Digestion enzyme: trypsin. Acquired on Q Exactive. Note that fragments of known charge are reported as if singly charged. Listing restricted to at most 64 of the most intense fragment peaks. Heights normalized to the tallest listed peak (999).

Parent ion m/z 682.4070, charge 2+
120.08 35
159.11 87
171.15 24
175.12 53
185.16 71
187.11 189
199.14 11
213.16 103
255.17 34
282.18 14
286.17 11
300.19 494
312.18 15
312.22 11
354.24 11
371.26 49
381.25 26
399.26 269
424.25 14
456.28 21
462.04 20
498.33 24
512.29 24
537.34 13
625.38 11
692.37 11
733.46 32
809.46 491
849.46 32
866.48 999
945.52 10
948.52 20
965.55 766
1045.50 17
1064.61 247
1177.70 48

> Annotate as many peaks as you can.
175.12 y1 +R, 312.18 y2 +H, 512.29 y4 +SL, 625.38 y5 +L, 809.46 y7 +PS, 866.48 y8 +G, 965.55 y9 +V, 1064.61 y10 +V, 1177.70 y11 +I, 187.11 b2 +SV, 300.19 b3 +I, 399.26 b4 +V, 498.33 b5 +V, 849.46 y8-NH3, 948.52 y9-NH3, 282.18 b3-H2O, 381.25 b4-H2O, 537.34 b6-H2O, 159.11 a2, 371.26 a4, 171.15 int. VV-CO, 185.16 int. VI-CO, 199.14 int. VV, 213.16 int. VI, 312.22 int. VIV

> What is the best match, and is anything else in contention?
#1 SVIVVGPSLSLHR (0.99)

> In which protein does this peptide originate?
DNA-directed RNA polymerase subunit beta' (rpoC1, P56763), residues 382 to 394.

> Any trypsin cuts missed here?
Zero missed sites.

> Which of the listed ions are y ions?
y1, y2, y4, y5, y7, y8, y9, y10 and y11.

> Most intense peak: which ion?
For m/z 866.48, the assignment is y8: the last 8 residues (GPSLSLHR), charge 1+.